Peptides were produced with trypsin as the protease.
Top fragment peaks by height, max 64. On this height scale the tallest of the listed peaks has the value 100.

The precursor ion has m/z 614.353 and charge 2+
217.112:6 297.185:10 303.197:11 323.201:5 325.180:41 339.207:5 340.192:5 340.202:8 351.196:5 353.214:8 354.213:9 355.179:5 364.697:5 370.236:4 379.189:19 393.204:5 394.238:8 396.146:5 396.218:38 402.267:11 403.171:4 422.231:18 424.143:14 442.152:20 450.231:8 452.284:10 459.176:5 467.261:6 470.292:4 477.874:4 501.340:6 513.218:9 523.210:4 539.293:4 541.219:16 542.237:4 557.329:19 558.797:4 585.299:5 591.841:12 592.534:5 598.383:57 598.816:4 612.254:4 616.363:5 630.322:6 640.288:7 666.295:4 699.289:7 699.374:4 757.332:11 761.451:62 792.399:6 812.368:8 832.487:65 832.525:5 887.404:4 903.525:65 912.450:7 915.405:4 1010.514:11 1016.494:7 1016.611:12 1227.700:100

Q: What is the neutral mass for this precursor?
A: The calculation (m/z − 1.00728) × 2 returns 1226.691 Da.

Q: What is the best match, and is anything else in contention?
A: (+57.02)-GPLAAYPVVGVK, probability 85%

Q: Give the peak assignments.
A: a3 297.185, y3 303.197, b3 325.180, internal-PLAA 353.214, b4 396.218, y4 402.267, internal-PVVGV 452.284, b5 467.261, y5 501.340, y11++ 557.329, y6 598.383, b6 630.322, y7 761.451, y8 832.487, y9 903.525, y10 1016.611, precursor 1227.700

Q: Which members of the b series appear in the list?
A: b3, b4, b5 and b6.